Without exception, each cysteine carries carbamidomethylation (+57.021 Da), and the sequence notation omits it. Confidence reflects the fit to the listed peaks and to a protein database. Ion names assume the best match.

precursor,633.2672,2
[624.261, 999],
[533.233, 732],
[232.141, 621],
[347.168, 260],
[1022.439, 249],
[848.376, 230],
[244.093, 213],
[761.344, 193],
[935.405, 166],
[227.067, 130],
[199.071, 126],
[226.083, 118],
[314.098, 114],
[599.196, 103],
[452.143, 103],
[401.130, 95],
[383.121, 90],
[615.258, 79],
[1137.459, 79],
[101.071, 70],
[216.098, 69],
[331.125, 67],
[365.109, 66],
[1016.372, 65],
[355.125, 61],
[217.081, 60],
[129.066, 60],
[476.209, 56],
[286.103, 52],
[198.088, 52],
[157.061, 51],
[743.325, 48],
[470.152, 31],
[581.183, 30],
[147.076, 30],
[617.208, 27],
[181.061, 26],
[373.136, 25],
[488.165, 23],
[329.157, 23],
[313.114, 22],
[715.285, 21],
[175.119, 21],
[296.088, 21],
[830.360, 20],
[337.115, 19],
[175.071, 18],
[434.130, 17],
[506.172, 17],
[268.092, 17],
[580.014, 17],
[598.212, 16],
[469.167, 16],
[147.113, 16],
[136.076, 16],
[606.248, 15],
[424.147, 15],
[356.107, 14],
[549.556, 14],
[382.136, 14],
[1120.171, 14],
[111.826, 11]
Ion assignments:
mz,ion
175.12,y(1)
232.14,y(2)
347.17,y(3)
476.21,y(4)
533.23,y(5)
761.34,y(7)
848.38,y(8)
935.41,y(9)
1022.44,y(10)
1137.46,y(11)
244.09,b(2)
331.13,b(3)
329.16,y(3)-H2O
743.33,y(7)-H2O
830.36,y(8)-H2O
226.08,b(2)-H2O
227.07,b(2)-NH3
313.11,b(3)-H2O
314.10,b(3)-NH3
401.13,b(4)-NH3
488.17,b(5)-NH3
617.21,b(6)-NH3
715.29,b(7)-H2O
1016.37,b(10)-H2O
101.07,a(1)
216.10,a(2)
624.26,prec-H2O^2
147.08,int. SS-CO
157.06,int. SS-H2O
175.07,int. SS
199.07,int. SE-H2O
217.08,int. SE
Peptide: QDSSSEVGEN(+0.98)GR, probability 99%
Chemical formula: C47H76N16O25
Calculated monoisotopic mass: 1264.5168 Da
Precursor error: +2.4 ppm
Bond coverage: 10 of 11
Organism: Homo sapiens
Neutral mass: 1264.520 Da

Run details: The biological source of the sample is Homo sapiens. Experimental condition: material: colorectal tissue, microdissected cells (FFPE); clinical group: adenoma. Proteolytic enzyme: trypsin. Precursor fragmentation: HCD.